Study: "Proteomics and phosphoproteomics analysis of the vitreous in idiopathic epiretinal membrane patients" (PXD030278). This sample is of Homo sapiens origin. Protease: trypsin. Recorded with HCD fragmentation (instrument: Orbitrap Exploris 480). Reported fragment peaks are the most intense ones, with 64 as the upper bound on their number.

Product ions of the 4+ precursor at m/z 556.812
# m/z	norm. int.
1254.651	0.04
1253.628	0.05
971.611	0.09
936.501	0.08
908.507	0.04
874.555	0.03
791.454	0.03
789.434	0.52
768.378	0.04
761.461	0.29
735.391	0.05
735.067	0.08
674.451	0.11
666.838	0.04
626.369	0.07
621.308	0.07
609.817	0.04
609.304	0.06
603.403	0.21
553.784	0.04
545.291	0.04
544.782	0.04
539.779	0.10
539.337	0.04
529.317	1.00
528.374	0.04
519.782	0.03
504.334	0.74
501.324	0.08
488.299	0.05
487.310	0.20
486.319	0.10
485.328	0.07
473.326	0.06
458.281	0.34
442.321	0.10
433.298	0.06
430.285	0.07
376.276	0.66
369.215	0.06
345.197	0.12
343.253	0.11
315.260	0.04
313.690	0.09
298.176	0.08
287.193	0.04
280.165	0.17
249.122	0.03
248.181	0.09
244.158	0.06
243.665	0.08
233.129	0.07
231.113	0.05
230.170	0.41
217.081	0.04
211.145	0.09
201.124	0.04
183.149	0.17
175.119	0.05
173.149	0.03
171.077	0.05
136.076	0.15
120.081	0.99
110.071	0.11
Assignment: [TMT6plex]-DLAPYFTSEPLSAVQK[TMT6plex], 0.99
PTMs: a TMT 6/10/11-plex tag on the N-terminus and a TMT 6/10/11-plex tag on K16
Theoretical neutral mass: 2223.2193 Da
Share of listed intensity explained: 74%
Backbone bonds with an ion: 11 of 15
From protein: Cell adhesion molecule-related/down-regulated by oncogenes (CDON, Q4KMG0)
Position in protein: 26-41
Organism: Homo sapiens
Neutral mass: 2223.219 Da
Cleavage: one end was not made by the enzyme
Stretches of unproven order: T7-E9, L11-A13
Identified fragments: [(529.32, "b3"), (120.08, "imm. F"), (504.33, "y2"), (376.28, "y1"), (789.43, "b5"), (230.17, "whole tag"), (458.28, "b2"), (603.40, "y3"), (487.31, "y2-NH3"), (280.17, "internal PLS-H2O"), (183.15, "internal PL-CO"), (136.08, "imm. Y"), (345.20, "b1"), (211.15, "internal PL"), (971.61, "y7"), (298.18, "internal PLS"), (936.50, "b6"), (501.32, "a3"), (430.29, "a2"), (626.37, "b4"), (369.22, "internal PLSA"), (244.16, "y2-NH3²⁺"), (1253.63, "b9"), (231.11, "internal FT-H2O"), (201.12, "internal LS"), (908.51, "a6"), (217.08, "internal SE"), (249.12, "internal FT"), (874.56, "y6")]